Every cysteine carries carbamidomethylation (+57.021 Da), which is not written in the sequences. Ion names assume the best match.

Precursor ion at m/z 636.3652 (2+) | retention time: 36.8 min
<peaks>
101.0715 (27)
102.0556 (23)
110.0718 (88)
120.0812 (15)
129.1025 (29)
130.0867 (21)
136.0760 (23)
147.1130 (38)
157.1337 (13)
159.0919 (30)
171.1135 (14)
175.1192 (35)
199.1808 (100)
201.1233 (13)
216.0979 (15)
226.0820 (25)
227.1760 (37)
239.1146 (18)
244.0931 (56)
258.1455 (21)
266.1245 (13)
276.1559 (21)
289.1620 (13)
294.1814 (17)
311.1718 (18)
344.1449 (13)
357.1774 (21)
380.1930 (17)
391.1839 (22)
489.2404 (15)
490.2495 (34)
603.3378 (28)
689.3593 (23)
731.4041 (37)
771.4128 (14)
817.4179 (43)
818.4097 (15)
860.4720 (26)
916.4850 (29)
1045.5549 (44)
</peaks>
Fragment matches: 147.1130 -> y1 +K | 276.1559 -> y2 +E | 391.1839 -> y3 +D | 490.2495 -> y4 +V | 603.3378 -> y5 +I | 860.4720 -> y8 +GTV | 1045.5549 -> y10 +GQ | 227.1760 -> b2 +LL | 129.1025 -> y1-H2O | 130.0867 -> y1-NH3 | 258.1455 -> y2-H2O | 199.1808 -> a2 | 344.1449 -> internal-VDE | 101.0715 -> immonium Q | 102.0556 -> immonium E
Candidate peptides:
#1 LLGQGTVIVDEK | 99%
Modifications: none; Elemental formula: C56H98N14O19; Calculated monoisotopic mass: 1270.7133 Da; Explained intensity: 44%; Neutral mass: 1270.716 Da

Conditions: The proteins had been digested by trypsin. The experiment used HCD for fragmentation.